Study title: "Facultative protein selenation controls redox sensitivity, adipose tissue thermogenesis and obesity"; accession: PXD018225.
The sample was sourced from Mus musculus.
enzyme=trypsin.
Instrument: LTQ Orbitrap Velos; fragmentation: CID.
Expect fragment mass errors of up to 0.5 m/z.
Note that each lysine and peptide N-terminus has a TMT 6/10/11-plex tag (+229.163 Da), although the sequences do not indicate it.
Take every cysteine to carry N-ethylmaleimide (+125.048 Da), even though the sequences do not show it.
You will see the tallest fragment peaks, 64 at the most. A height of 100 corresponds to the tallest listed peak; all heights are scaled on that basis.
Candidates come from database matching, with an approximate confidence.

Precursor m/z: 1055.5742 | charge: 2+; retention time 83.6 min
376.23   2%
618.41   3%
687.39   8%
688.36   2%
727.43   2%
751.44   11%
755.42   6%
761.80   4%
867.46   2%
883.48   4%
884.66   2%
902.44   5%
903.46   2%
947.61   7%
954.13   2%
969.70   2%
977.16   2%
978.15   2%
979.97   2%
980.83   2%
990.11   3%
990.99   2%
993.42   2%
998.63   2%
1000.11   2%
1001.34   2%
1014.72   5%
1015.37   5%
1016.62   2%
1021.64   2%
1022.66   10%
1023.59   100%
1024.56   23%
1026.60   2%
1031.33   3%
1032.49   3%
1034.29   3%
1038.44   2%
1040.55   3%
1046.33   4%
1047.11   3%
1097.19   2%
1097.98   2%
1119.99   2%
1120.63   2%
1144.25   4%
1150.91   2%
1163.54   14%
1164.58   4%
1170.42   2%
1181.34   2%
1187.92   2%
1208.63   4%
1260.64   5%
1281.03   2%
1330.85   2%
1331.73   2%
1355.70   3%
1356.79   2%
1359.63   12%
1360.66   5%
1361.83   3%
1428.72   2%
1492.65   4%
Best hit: FAGLHFFNPVPMM[Oxidation]K (low, 50%) or FAGLHFFNPVPM[Oxidation]MK (low, 45%)
From protein: Hydroxyacyl-coenzyme A dehydrogenase, mitochondrial (Hadh, Q61425)
Identified fragments, assuming the first:
376.23	y(1)
618.41	b(4)
727.43	a(5)
751.44	y(4)
755.42	b(5)
902.44	b(6)
903.46	b(6) isotope
947.61	y(6)
1163.54	b(8)
1164.58	b(8) isotope
1208.63	y(8)
1260.64	b(9)
1331.73	a(10)
1355.70	y(9)
1356.79	y(9) isotope
1359.63	b(10)
1360.66	b(10) isotope
1428.72	a(11)
1492.65	y(10)